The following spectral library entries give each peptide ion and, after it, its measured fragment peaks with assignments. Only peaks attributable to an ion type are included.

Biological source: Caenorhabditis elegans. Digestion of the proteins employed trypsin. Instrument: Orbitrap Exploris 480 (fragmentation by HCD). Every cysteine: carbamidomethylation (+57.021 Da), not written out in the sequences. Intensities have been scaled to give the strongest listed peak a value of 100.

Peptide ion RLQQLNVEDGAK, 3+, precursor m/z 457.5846
129.102 91 y1-H2O
147.112 35 y1
270.190 29 b2
390.197 29 y4
398.249 46 b3
519.238 33 y5
526.307 100 b4
618.309 33 y6
732.350 41 y7
Assignment confidence: 99%

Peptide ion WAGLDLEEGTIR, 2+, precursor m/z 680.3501
159.091 76 imm W
175.118 10 y1
230.128 46 a2
258.122 34 b2
286.138 7 internal GLD
315.143 35 b3
446.270 16 y4
543.256 5 b5
575.312 25 y5
671.836 5 parent-NH3(2+)
704.353 34 y6
817.437 42 y7
932.464 64 y8
1045.551 13 y9
1102.568 100 y10
1173.605 45 y11
Assignment confidence: 99%